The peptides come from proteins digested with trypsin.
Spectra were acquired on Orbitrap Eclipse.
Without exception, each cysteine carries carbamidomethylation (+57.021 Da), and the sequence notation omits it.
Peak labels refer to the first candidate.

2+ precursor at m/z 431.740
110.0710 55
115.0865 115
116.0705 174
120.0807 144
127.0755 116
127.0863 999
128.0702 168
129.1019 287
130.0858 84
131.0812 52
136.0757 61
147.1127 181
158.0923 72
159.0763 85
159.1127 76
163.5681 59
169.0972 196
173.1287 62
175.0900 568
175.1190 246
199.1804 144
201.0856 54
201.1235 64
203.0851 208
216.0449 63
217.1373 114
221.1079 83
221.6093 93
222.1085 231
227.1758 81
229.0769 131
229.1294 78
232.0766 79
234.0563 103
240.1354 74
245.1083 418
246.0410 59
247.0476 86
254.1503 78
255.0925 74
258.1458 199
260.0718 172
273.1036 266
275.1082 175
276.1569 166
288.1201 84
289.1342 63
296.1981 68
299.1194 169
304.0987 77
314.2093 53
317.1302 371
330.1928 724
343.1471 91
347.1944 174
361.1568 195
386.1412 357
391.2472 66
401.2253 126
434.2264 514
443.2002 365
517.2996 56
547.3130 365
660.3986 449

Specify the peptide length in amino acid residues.
A total of 8 residues.

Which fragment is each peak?
129.1019 (y1-H2O); 130.0858 (y1-NH3); 147.1127 (y1); 175.0900 (a2); 203.0851 (b2); 258.1458 (y2-H2O); 276.1569 (y2); 288.1201 (SAE internal); 296.1981 (LLS-H2O internal); 314.2093 (LLS internal); 347.1944 (y3); 434.2264 (y4); 547.3130 (y5); 660.3986 (y6)

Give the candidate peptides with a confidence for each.
- AMLLSAEK, 0.99

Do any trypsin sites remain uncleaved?
There are none.

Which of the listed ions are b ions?
b2.

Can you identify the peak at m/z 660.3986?
The ion y6 accounts for m/z 660.3986: the last 6 residues (LLSAEK), charge 1+.